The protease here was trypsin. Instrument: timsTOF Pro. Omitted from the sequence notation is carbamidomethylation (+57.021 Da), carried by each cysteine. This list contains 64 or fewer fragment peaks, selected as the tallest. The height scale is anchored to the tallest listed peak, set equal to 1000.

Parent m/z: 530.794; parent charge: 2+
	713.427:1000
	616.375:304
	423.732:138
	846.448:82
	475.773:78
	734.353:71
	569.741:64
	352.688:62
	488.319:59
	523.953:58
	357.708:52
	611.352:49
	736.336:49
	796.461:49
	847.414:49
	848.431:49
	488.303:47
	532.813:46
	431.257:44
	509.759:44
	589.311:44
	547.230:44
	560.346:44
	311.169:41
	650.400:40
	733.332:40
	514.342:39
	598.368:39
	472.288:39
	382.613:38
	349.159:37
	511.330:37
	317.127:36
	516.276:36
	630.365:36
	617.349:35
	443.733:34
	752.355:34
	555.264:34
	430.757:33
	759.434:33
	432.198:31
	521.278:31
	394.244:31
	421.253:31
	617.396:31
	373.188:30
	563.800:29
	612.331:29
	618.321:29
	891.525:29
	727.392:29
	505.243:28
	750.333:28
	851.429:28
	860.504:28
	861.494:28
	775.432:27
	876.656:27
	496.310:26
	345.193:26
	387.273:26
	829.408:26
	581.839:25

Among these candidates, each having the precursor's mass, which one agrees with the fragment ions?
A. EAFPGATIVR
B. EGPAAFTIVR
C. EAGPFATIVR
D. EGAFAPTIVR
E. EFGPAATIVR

A, peptide EAFPGATIVR. The number of matched b and y ions is 6 for A, 2 for B, 4 for C, 2 for D and 2 for E.

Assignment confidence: 98%
Ion assignments: 713.427 -> y7, 616.375 -> y6, 488.319 -> y4, 598.368 -> y6-H2O, 555.264 -> b6-H2O, 430.757 -> y8^2, 373.188 -> internal AFPG, 860.504 -> y8, 387.273 -> y3